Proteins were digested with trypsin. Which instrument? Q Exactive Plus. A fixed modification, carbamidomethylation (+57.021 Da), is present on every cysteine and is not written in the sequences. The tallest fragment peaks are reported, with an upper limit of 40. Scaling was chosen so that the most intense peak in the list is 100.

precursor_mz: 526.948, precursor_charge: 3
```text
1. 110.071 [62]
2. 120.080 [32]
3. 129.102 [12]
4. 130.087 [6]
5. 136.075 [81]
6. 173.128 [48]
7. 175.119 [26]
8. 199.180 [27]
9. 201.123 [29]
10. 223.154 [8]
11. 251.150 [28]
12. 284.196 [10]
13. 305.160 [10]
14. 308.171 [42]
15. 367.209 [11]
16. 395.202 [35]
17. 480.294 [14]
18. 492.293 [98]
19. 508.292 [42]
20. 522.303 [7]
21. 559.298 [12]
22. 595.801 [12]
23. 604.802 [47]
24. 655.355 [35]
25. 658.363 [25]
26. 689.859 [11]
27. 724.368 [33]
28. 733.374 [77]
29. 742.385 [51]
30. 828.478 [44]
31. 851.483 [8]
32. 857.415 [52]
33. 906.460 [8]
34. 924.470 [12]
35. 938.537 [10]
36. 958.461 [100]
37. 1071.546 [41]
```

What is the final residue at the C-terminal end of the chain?
Arginine, R.

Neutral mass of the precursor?
Result 1577.822 Da; calc: (m/z − 1.00728) × 3.

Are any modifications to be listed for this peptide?
Yes: deamidation on N8.

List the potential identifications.
LSGLHLTN(+0.98)SYGLFR (prob. 99%)

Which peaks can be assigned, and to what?
175.119 y1; 492.293 y4; 655.355 y5; 742.385 y6; 857.415 y7; 958.461 y8; 1071.546 y9; 604.802 y10++; 689.859 y12++; 733.374 y13++; 201.123 b2; 508.292 b5; 924.470 b9; 305.160 y2-NH3; 595.801 y10-H2O++; 906.460 b9-H2O; 173.128 a2; 480.294 a5; 223.154 int. LH-CO; 251.150 int. LH; 308.171 int. GLH; 395.202 int. SGLH; 110.071 imm H; 120.080 imm F; 136.075 imm Y

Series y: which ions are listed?
y1, y4, y5, y6, y7, y8, y9, y10, y12 and y13.